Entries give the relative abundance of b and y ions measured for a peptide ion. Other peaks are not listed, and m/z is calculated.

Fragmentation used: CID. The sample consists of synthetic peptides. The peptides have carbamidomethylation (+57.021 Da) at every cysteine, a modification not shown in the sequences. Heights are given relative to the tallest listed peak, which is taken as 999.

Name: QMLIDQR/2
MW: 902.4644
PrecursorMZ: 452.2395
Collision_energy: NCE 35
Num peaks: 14
175.119 45 y(1)
260.106 56 b(2)
266.148 7 y(4)(2+)
303.178 590 y(2)
322.690 115 y(5)(2+)
373.190 61 b(3)
388.210 12 y(6)(2+)
418.204 999 y(3)
486.274 25 b(4)
531.289 299 y(4)
601.301 221 b(5)
644.373 220 y(5)
729.360 9 b(6)
775.413 14 y(6)

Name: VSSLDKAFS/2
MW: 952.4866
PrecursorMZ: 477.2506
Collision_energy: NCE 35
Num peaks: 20
187.108 312 b(2)
253.118 227 y(2)
274.140 35 b(3)
284.142 1 y(5)(2+)
324.155 16 y(3)
340.684 4 y(6)(2+)
351.195 22 b(7)(2+)
384.200 101 y(7)(2+)
387.224 122 b(4)
424.729 335 b(8)(2+)
427.716 86 y(8)(2+)
452.250 78 y(4)
502.251 55 b(5)
567.277 716 y(5)
630.346 56 b(6)
680.361 199 y(6)
701.383 338 b(7)
767.393 999 y(7)
848.451 589 b(8)
854.425 200 y(8)

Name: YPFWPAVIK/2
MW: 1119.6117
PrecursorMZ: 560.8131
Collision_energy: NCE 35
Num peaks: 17
260.197 31 y(2)
261.123 103 b(2)
264.181 1 y(5)(2+)
357.221 3 y(6)(2+)
359.265 8 y(3)
408.192 78 b(3)
430.755 142 y(7)(2+)
479.281 999 y(8)(2+)
527.355 471 y(5)
594.271 74 b(4)
691.324 2 b(5)
713.434 374 y(6)
762.361 11 b(6)
860.503 525 y(7)
861.429 271 b(7)
957.556 61 y(8)
974.513 67 b(8)

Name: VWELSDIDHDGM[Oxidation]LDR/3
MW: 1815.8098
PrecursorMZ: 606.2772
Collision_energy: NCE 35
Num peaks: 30
175.119 6 y(1)
286.155 105 b(2)
290.146 2 y(2)
304.147 2 y(5)(2+)
403.230 4 y(3)
415.198 51 b(3)
430.190 17 y(7)(2+)
487.703 14 y(8)(2+)
528.282 27 b(4)
544.245 42 y(9)(2+)
548.259 16 b(9)(2+)
550.265 33 y(4)
601.759 1 y(10)(2+)
607.287 1 y(5)
615.314 12 b(5)
634.283 5 b(11)(2+)
645.275 140 y(11)(2+)
701.817 223 y(12)(2+)
707.801 8 b(12)(2+)
722.314 26 y(6)
730.341 18 b(6)
764.343 13 b(13)(2+)
766.338 999 y(13)(2+)
859.373 128 y(7)
859.378 128 y(14)(2+)
958.452 4 b(8)
974.400 2 y(8)
1087.484 1 y(9)
1202.511 1 y(10)
1210.537 1 b(10)

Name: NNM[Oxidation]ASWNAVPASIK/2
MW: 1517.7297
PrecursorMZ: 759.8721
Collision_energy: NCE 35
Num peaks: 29
229.093 6 b(2)
260.197 10 y(2)
343.216 3 y(7)(2+)
347.229 30 y(3)
376.129 28 b(3)
400.237 3 y(8)(2+)
418.266 13 y(4)
447.166 40 b(4)
493.277 1 y(9)(2+)
515.319 999 y(5)
534.198 19 b(5)
572.311 3 y(11)(2+)
614.387 116 y(6)
645.829 32 y(12)(2+)
685.424 77 y(7)
720.277 48 b(6)
799.467 125 y(8)
834.320 21 b(7)
905.357 50 b(8)
985.547 93 y(9)
1004.425 335 b(9)
1072.579 120 y(10)
1101.478 7 b(10)
1143.616 93 y(11)
1172.515 23 b(11)
1259.547 13 b(12)
1290.651 19 y(12)
1372.631 20 b(13)
1404.694 1 y(13)

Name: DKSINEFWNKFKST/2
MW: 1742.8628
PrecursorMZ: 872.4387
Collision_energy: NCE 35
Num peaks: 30
244.129 5 b(2)
331.161 15 b(3)
335.193 48 y(3)
444.245 35 b(4)
482.261 59 y(4)
529.277 3 y(8)(2+)
558.288 27 b(5)
610.356 64 y(5)
631.812 11 b(10)(2+)
687.331 82 b(6)
705.346 226 b(11)(2+)
707.362 30 y(11)(2+)
724.399 122 y(6)
750.878 154 y(12)(2+)
769.394 999 b(12)(2+)
812.910 456 b(13)(2+)
814.925 672 y(13)(2+)
834.399 82 b(7)
910.478 110 y(7)
1020.479 89 b(8)
1057.547 162 y(8)
1134.521 69 b(9)
1186.589 60 y(9)
1262.616 189 b(10)
1300.632 133 y(10)
1409.685 153 b(11)
1413.716 45 y(11)
1500.748 66 y(12)
1537.780 6 b(12)
1624.812 1 b(13)

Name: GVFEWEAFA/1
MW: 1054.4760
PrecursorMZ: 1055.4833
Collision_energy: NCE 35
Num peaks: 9
433.208 9 b(4)
619.287 40 b(5)
623.282 14 y(5)
748.330 80 b(6)
752.325 10 y(6)
819.367 332 b(7)
899.393 19 y(7)
966.436 999 b(8)
998.462 10 y(8)

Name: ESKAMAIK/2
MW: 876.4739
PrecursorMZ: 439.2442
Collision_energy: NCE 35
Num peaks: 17
147.113 205 y(1)
217.082 257 b(2)
260.197 74 y(2)
267.159 24 y(5)(2+)
274.131 59 b(5)(2+)
331.207 284 y(6)(2+)
331.234 284 y(3)
345.177 48 b(3)
366.191 100 b(7)(2+)
374.723 999 y(7)(2+)
416.214 328 b(4)
462.274 71 y(4)
533.312 336 y(5)
618.292 85 b(6)
661.407 360 y(6)
731.376 175 b(7)
748.439 42 y(7)

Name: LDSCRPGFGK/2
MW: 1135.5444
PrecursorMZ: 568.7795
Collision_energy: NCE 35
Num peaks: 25
204.134 23 y(2)
229.118 25 b(2)
253.142 1 y(5)(2+)
316.150 6 b(3)
316.645 6 b(5)(2+)
331.193 24 y(6)(2+)
351.203 12 y(3)
393.682 1 b(7)(2+)
408.224 8 y(4)
411.208 17 y(7)(2+)
454.724 999 y(8)(2+)
467.216 5 b(8)(2+)
476.181 6 b(4)
495.727 10 b(9)(2+)
505.277 138 y(5)
512.237 173 y(9)(2+)
632.282 121 b(5)
661.378 44 y(6)
729.335 4 b(6)
786.356 15 b(7)
821.409 39 y(7)
908.441 102 y(8)
933.425 71 b(8)
990.446 52 b(9)
1023.468 25 y(9)

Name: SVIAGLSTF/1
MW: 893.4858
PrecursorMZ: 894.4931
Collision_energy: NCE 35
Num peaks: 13
267.134 3 y(2)
300.192 29 b(3)
354.166 23 y(3)
371.229 23 b(4)
428.250 195 b(5)
467.250 41 y(4)
524.271 337 y(5)
541.334 999 b(6)
595.309 615 y(6)
628.366 525 b(7)
708.393 494 y(7)
729.414 841 b(8)
807.461 3 y(8)

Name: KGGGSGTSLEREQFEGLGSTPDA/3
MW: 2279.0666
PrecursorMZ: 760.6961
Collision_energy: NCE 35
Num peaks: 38
300.167 2 b(4)
302.135 167 y(3)
373.196 1 b(9)(2+)
387.199 1 b(5)
403.182 48 y(4)
437.717 2 b(10)(2+)
444.220 2 b(6)
490.214 3 y(5)
515.767 13 b(11)(2+)
545.268 2 b(7)
547.236 35 y(6)
580.289 23 b(12)(2+)
632.300 4 b(8)
644.318 46 b(13)(2+)
660.320 29 y(7)
717.341 49 y(8)
717.852 60 b(14)(2+)
745.384 6 b(9)
782.374 67 b(15)(2+)
810.884 32 b(16)(2+)
846.384 22 y(9)
867.426 263 b(17)(2+)
868.410 39 y(16)(2+)
874.427 1 b(10)
895.937 86 b(18)(2+)
939.453 188 b(19)(2+)
989.977 999 b(20)(2+)
990.961 172 y(19)(2+)
993.452 15 y(10)
1030.528 13 b(11)
1047.982 4 y(21)(2+)
1076.493 10 y(22)(2+)
1096.017 8 b(22)(2+)
1121.511 4 y(11)
1159.570 5 b(12)
1250.554 2 y(12)
1287.629 1 b(13)
1406.655 1 y(13)

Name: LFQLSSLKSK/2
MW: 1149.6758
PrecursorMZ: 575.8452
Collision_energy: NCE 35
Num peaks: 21
234.145 182 y(2)
261.160 281 b(2)
281.682 12 y(5)(2+)
362.240 104 y(3)
389.218 508 b(3)
445.769 407 y(8)(2+)
459.276 13 b(8)(2+)
475.324 89 y(4)
502.302 169 b(4)
502.792 169 b(9)(2+)
519.303 604 y(9)(2+)
562.356 294 y(5)
589.334 31 b(5)
649.388 863 y(6)
676.366 16 b(6)
762.472 999 y(7)
789.451 95 b(7)
890.531 774 y(8)
917.545 38 b(8)
1004.578 160 b(9)
1037.599 43 y(9)

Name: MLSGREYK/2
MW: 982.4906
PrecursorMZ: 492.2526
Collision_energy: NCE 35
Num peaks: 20
147.113 28 y(1)
245.132 113 b(2)
273.147 2 b(5)(2+)
298.164 2 y(4)(2+)
310.176 654 y(2)
326.674 4 y(5)(2+)
332.164 56 b(3)
337.668 9 b(6)(2+)
370.190 188 y(6)(2+)
389.185 7 b(4)
419.200 22 b(7)(2+)
426.732 238 y(7)(2+)
439.219 24 y(3)
545.286 31 b(5)
595.320 15 y(4)
652.341 111 y(5)
674.329 999 b(6)
739.373 888 y(6)
837.392 182 b(7)
852.457 135 y(7)

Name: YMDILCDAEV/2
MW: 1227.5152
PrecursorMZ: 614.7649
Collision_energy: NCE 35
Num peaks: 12
247.129 162 y(2)
295.111 23 b(2)
318.166 99 y(3)
410.138 80 b(3)
433.193 232 y(4)
523.222 236 b(4)
593.224 999 y(5)
636.306 31 b(5)
796.337 39 b(6)
934.419 43 y(8)
982.401 511 b(8)
1111.443 323 b(9)